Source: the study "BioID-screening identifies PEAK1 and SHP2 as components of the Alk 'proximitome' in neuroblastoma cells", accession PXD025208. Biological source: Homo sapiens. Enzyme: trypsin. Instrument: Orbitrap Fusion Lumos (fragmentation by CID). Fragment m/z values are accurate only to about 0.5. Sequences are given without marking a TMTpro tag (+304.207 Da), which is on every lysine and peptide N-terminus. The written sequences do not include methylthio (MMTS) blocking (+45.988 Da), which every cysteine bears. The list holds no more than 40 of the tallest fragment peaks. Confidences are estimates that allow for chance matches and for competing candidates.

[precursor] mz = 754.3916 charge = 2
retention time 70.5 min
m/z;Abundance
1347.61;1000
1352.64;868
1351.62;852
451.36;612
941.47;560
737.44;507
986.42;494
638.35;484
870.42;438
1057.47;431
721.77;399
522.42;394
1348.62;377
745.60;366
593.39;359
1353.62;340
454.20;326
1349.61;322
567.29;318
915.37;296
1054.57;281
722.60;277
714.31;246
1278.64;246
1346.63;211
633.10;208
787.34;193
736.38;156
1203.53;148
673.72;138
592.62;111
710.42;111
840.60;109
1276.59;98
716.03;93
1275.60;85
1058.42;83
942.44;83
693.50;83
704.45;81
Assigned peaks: y1 at 451.36; y2 at 522.42; y3 at 593.39; y5 at 870.42; y6 at 941.47; y7 at 1054.57; b1 at 454.20; b2 at 567.29; b3 at 638.35; b4 at 787.34; b5 at 915.37; b6 at 986.42; b7 at 1057.47; y4-NH3 at 704.45; precursor-H2O^2+ at 745.60; y6 M+1 at 942.44; b7 M+1 at 1058.42
Plausible peptides: {"CIACQAAK": "almost certain, 99%"}
Modified residues: only the fixed ones; Calculated mass: 1506.7676 Da; Error: +0.7 ppm; Explained intensity: 45%; Bonds covered: 7 of 7; Source protein: Nuclear pore complex protein Nup153 (NUP153, P49790); Precursor neutral mass: 1506.769 Da; Stretches of unproven order: none